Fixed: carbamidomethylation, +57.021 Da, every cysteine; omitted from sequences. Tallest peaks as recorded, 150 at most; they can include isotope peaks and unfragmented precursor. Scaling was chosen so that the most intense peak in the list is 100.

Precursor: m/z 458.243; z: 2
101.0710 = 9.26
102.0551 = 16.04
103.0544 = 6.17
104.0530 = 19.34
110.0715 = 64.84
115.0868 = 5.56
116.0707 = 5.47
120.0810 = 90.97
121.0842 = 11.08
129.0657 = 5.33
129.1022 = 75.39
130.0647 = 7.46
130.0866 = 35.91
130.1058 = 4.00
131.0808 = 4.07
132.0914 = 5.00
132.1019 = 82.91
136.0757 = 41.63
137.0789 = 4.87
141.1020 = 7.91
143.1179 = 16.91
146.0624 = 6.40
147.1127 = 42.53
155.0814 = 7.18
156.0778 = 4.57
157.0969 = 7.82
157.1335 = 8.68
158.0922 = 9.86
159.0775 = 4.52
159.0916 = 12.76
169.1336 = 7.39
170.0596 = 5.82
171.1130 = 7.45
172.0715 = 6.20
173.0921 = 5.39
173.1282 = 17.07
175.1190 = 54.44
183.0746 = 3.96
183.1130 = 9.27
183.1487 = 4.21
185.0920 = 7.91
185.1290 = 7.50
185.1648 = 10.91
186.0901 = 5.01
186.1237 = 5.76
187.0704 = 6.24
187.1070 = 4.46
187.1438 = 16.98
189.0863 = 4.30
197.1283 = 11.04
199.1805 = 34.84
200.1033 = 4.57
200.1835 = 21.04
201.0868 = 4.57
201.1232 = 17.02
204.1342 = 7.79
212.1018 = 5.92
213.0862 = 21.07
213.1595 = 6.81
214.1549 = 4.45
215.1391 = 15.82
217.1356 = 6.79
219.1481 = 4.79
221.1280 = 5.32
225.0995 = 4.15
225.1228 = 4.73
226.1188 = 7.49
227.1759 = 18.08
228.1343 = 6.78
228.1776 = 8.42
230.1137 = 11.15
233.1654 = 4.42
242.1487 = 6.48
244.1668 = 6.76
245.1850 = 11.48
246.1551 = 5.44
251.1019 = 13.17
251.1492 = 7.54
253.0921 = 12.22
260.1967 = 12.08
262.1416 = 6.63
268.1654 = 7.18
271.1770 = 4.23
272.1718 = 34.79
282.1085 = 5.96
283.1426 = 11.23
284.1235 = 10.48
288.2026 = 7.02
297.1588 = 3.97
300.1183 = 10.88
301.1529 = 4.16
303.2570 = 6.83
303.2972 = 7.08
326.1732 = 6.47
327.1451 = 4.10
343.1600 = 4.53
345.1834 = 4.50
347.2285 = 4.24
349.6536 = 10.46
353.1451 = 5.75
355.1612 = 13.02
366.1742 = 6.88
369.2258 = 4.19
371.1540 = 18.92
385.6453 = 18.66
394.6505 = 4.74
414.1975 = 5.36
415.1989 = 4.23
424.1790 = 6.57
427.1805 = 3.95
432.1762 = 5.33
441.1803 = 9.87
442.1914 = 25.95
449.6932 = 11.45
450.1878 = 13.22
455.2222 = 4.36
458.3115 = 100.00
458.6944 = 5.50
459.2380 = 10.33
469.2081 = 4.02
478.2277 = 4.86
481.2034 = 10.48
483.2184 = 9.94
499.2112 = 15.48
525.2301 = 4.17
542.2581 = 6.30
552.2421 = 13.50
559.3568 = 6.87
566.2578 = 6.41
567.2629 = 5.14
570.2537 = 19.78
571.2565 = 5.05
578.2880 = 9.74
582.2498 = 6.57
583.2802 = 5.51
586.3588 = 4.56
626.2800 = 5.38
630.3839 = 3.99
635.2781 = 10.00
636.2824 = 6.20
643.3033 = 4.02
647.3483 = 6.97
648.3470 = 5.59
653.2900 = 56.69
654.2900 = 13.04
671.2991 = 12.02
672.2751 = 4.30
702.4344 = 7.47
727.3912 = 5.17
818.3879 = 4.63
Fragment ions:
| m/z | ion |
|---|---|
| 132.1019 | y1 |
| 157.0969 | a2 |
| 185.0920 | b2 |
| 200.1033 | internal AAG |
| 212.1018 | internal GAT-H2O |
| 227.1759 | y2-H2O |
| 230.1137 | internal GAT |
| 245.1850 | y2 |
| 282.1085 | b3-H2O |
| 284.1235 | internal PDA |
| 300.1183 | b3 |
| 343.1600 | a4 |
| 353.1451 | b4-H2O |
| 355.1612 | internal PDAA |
| 371.1540 | b4 |
| 414.1975 | a5 |
| 424.1790 | b5-H2O |
| 442.1914 | b5 |
| 481.2034 | b6-H2O |
| 483.2184 | internal PDAAGA |
| 499.2112 | b6 |
| 542.2581 | a7 |
| 552.2421 | b7-H2O |
| 570.2537 | b7 |
| 571.2565 | b7 iso1 |
| 643.3033 | a8 |
| 653.2900 | b8-H2O |
| 654.2900 | b8-H2O iso1 |
| 671.2991 | b8 |
Proposed peptide: SPDAAGATIL (prob. 99%)
Elemental formula: C39H66N10O15
Calculated monoisotopic mass: 914.4709 Da
Explained intensity: 23%
Backbone bonds with an ion: 8 of 9
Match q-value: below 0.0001
Protein match: Glutathione hydrolase 7 (GGT7, Q9UJ14)
Organism: Homo sapiens

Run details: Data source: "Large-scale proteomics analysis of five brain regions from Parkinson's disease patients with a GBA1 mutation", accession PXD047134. Sample source (organism): Homo sapiens. Experimental condition: material: brain tissue; clinical group: idiopathic Parkinson's disease. The protease used was trypsin. Fragmentation was carried out by HCD, with Q Exactive HF as the instrument.